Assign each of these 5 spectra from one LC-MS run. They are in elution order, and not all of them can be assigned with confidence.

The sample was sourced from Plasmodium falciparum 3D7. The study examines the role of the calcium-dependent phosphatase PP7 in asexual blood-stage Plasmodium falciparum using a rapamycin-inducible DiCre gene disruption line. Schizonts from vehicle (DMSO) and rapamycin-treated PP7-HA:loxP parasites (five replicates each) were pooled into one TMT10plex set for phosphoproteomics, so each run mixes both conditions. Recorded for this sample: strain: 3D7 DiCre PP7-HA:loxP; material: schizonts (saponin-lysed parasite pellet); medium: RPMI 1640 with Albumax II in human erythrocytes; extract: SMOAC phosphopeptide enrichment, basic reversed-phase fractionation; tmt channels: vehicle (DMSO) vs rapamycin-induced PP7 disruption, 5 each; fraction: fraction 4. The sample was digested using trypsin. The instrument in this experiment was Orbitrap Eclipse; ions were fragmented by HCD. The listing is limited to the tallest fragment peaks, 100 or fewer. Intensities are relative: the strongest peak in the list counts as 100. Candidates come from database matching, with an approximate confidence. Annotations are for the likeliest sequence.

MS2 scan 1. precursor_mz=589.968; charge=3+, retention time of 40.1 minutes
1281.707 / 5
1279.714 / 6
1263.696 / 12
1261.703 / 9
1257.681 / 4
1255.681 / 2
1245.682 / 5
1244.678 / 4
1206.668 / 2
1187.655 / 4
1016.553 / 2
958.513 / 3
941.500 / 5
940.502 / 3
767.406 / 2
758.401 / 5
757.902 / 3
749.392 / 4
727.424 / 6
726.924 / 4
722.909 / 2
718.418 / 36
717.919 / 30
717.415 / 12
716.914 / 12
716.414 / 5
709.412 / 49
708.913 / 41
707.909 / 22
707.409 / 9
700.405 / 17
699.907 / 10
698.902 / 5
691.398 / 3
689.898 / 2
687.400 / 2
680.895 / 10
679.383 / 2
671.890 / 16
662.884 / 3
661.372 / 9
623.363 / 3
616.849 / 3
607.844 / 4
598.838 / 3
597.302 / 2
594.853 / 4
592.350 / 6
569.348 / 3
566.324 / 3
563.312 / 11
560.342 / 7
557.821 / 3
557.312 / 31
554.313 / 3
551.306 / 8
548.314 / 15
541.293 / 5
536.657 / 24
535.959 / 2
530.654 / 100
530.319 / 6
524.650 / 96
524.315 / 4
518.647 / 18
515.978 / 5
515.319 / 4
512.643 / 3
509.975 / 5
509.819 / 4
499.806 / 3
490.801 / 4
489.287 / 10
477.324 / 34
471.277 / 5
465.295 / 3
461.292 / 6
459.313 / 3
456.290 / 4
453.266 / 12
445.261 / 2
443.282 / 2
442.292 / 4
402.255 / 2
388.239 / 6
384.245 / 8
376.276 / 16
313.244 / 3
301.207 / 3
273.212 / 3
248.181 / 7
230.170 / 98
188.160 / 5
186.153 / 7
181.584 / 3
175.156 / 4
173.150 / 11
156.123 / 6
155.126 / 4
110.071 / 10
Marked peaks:
y1 +K(tmt): 376.276
y2 +T: 477.324
y3 +D: 592.350
b2 +(tmt)-PG: 384.245
y2-H2O: 459.313
y4-H3PO4: 661.372
y5-H3PO4(2+): 509.819
y6-H3PO4(2+): 560.342
b3-H3PO4: 453.266
b4-H3PO4: 554.313
b5-H3PO4(2+): 456.290
b7-H3PO4(2+): 597.302
precursor-H3PO4(3+): 557.312
cleaved tag: 230.170
Ranked matches:
1. (tmt)-PGS(ph)TK(tmt)S(ph)DTK(tmt) 70%
2. (tmt)-PGST(ph)K(tmt)S(ph)DTK(tmt) 15%
These differ only in where the modification sits.

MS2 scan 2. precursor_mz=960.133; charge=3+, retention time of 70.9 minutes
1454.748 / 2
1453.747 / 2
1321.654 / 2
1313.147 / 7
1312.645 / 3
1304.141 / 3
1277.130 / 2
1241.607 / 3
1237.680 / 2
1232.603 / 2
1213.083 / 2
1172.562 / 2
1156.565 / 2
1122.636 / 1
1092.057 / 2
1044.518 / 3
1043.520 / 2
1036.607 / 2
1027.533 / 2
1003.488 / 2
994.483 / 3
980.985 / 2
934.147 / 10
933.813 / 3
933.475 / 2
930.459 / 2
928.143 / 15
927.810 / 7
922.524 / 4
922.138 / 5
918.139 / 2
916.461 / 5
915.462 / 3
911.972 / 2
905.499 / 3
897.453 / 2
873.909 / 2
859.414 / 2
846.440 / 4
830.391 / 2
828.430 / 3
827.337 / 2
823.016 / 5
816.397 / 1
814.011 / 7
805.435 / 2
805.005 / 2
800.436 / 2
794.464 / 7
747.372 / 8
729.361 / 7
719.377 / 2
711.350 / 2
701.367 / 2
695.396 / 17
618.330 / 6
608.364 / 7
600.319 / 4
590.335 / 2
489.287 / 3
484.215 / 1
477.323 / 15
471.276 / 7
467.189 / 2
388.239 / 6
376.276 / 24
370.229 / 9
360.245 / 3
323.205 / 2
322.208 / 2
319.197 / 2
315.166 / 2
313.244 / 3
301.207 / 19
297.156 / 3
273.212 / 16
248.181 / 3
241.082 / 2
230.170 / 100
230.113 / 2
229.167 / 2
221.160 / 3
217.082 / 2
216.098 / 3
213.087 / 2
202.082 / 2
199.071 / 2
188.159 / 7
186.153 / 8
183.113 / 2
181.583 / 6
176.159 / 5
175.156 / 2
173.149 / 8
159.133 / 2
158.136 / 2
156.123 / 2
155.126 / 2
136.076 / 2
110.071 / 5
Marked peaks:
y1 +K(tmt): 376.276
y2 +T: 477.323
y3 +M: 608.364
y4 +S: 695.396
y5 +V: 794.464
y6 +Q: 922.524
y8 +SI: 1122.636
y14(2+): 933.475
b1 +(tmt)-A: 301.207
b2 +S: 388.239
b3 +T: 489.287
b4 +E: 618.330
b5 +E: 747.372
b6 +V: 846.440
y6-NH3: 905.499
b2-H2O: 370.229
b3-H2O: 471.276
b4-H2O: 600.319
b5-H2O: 729.361
b6-H2O: 828.430
b7-H3PO4: 915.462
b8-H3PO4: 1043.520
b9-H3PO4: 1172.562
a1: 273.212
a2: 360.245
a4: 590.335
a5: 719.377
internal NSI-H2O: 297.156
internal NSI: 315.166
cleaved tag: 230.170
b8-H3PO4 iso1: 1044.518
Ranked matches:
1. (tmt)-ASTEEVS(ph)QERSENSIQVSMTK(tmt) 75%
2. (tmt)-ASTEEVSQERS(ph)ENSIQVSMTK(tmt) 20%
These differ only in where the modification sits.

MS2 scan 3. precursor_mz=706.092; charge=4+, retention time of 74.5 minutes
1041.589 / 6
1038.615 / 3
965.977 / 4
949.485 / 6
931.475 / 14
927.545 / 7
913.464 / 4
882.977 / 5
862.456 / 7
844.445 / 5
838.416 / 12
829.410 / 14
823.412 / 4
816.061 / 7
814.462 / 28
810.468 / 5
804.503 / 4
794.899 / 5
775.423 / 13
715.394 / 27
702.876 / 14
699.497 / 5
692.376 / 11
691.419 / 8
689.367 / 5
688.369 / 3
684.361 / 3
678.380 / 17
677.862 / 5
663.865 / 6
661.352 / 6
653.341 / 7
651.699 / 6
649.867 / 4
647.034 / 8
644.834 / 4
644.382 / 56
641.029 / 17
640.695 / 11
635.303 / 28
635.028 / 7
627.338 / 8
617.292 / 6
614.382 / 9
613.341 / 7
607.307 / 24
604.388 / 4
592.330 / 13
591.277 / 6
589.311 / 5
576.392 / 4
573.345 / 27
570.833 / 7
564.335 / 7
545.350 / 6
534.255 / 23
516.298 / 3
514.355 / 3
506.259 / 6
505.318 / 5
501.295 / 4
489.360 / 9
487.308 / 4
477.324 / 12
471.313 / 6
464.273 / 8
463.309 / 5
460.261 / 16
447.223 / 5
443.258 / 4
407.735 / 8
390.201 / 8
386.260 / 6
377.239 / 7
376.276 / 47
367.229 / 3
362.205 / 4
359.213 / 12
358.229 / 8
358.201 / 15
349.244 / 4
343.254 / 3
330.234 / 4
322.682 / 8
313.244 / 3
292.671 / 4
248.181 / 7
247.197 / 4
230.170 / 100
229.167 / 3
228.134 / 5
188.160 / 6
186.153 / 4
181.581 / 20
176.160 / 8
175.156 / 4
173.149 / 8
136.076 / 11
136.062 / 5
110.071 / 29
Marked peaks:
y1 +K(tmt): 376.276
y2 +T: 477.324
y3 +H: 614.382
y5(2+) +RD: 443.258
y7(2+) +YE: 589.311
y8(2+) +Q: 653.341
y9(2+) +V: 702.876
y18(4+): 591.277
b1 +(tmt)-E: 359.213
b2 +T: 460.261
b3 +I: 573.345
b4 +A: 644.382
b5 +M: 775.423
b6 +S: 862.456
b7 +S: 949.485
y8-NH3(2+): 644.834
y11-H3PO4(2+): 794.899
y12-H3PO4(2+): 838.416
b6-H2O: 844.445
b7-H2O: 931.475
a3: 545.350
Imm-H: 110.071
Imm-Y: 136.076
cleaved tag: 230.170
Ranked matches:
1. (tmt)-ETIAMSSVSS(ph)DVQYERDHTK(tmt) 85%
2. (tmt)-ETIAMSSVS(ph)SDVQYERDHTK(tmt) 15%
These differ only in where the modification sits.

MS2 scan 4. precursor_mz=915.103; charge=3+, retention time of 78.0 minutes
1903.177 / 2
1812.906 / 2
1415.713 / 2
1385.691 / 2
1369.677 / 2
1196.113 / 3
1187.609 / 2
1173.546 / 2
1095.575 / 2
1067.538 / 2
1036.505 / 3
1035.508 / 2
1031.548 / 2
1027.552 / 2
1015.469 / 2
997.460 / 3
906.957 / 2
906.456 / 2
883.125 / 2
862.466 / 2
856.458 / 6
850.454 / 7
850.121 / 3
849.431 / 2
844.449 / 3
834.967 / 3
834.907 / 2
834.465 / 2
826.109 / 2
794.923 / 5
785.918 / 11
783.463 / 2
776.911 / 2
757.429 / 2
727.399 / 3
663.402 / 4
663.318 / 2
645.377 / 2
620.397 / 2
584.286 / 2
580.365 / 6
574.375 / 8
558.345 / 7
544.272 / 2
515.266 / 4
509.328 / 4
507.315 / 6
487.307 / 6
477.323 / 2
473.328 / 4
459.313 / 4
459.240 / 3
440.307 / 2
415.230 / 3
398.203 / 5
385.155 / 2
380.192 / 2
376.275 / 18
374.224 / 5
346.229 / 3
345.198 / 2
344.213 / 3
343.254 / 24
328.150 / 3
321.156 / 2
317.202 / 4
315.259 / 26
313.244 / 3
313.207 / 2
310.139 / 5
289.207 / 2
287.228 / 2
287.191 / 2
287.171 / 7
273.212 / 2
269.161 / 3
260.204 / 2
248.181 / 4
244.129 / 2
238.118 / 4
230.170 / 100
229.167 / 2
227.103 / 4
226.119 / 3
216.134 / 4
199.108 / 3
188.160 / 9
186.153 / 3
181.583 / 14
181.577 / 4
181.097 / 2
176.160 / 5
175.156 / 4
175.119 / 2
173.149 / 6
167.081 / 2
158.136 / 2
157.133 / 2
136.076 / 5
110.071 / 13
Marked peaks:
y1 +K(tmt): 376.275
y2 +M: 507.315
y3 +I: 620.397
y4 +Y: 783.463
b1 +(tmt)-G: 287.191
b2 +S: 374.224
b3 +I: 487.307
b4 +A: 558.345
b5 +S: 645.377
a2: 346.229
a3: 459.313
Imm-H: 110.071
Imm-Y: 136.076
cleaved tag: 230.170
Ranked matches:
1. (tmt)-GSIASS(ph)S(ph)HDK(tmt)ENEYIMK(tmt) 85%

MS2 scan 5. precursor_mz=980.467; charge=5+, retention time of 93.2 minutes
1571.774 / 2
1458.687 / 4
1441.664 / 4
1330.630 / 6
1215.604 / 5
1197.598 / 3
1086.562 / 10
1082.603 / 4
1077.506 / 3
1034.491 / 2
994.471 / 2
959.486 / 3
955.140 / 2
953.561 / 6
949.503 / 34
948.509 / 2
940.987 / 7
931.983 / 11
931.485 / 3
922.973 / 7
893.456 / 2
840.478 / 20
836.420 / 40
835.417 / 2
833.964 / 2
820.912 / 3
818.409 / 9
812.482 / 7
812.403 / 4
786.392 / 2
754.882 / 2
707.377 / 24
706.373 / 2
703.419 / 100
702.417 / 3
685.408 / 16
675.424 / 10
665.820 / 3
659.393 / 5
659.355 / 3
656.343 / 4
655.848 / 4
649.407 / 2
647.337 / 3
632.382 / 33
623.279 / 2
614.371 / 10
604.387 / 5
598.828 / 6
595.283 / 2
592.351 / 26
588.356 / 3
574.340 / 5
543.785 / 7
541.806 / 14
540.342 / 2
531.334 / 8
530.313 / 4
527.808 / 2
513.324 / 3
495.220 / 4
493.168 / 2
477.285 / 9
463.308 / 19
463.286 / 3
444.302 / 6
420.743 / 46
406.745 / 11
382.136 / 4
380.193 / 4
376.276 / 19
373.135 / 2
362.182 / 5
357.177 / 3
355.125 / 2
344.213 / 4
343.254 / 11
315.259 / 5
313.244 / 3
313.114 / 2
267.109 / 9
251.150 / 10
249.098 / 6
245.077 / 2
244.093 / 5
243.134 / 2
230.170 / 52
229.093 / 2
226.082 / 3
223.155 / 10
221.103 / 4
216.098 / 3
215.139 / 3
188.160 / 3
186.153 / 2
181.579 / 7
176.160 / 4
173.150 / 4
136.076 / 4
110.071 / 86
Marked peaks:
y1 +K(tmt): 376.276
y2 +S: 463.308
y3 +E: 592.351
y4 +D: 707.377
y5 +E: 836.420
y6 +L: 949.503
y7 +H: 1086.562
y7(2+): 543.785
y8 +E: 1215.604
y9 +D: 1330.630
y9(2+): 665.820
y10 +Q: 1458.687
y11 +L: 1571.774
y11(2+): 786.392
y13(2+) +TL: 893.456
b1 +(tmt)-I: 343.254
b2 +T: 444.302
b3 +S: 531.334
b4 +T: 632.382
b5 +A: 703.419
b6 +H: 840.478
b6(2+): 420.743
b7 +L: 953.561
b7(2+): 477.285
b8 +E: 1082.603
b8(2+): 541.806
b9(2+) +N: 598.828
b10(2+) +N: 655.848
b11(2+) +T: 706.373
y2-H2O(2+): 223.155
y3-H2O: 574.340
y5-H2O: 818.409
y6-H2O: 931.485
y8-H2O: 1197.598
y10-NH3: 1441.664
b3-H2O: 513.324
b4-H2O: 614.371
b5-H2O: 685.408
b10-NH3(2+): 647.337
b12-NH3(2+): 754.882
a1: 315.259
a4: 604.387
a5: 675.424
a6: 812.482
internal TL: 215.139
internal NT: 216.098
internal EN-H2O: 226.082
internal NN: 229.093
internal LE: 243.134
internal EN: 244.093
internal DE: 245.077
internal EH-H2O: 249.098
internal HL: 251.150
internal EH: 267.109
internal QDE-H2O: 355.125
internal LEN: 357.177
internal HLE-H2O: 362.182
internal QDE: 373.135
internal HLE: 380.193
internal DEH: 382.136
internal DEHL: 495.220
internal GK(tmt)D: 530.313
internal GK(tmt)DE: 659.355
Imm-H: 110.071
Imm-Y: 136.076
cleaved tag: 230.170
Ranked matches:
1. (tmt)-ITSTAHLENNTNNQGNGK(tmt)DEYAS(ph)DTLLQDEHLEDESK(tmt) 55%
2. (tmt)-ITSTAHLENNTNNQGNGK(tmt)DEY(ph)ASDTLLQDEHLEDESK(tmt) 35%
3. (tmt)-ITSTAHLENNTNNQGNGK(tmt)DEYASDT(ph)LLQDEHLEDESK(tmt) 5%
4. (tmt)-ITSTAHLENNT(ph)NNQGNGK(tmt)DEYASDTLLQDEHLEDESK(tmt) 5%
These differ only in where the modification sits.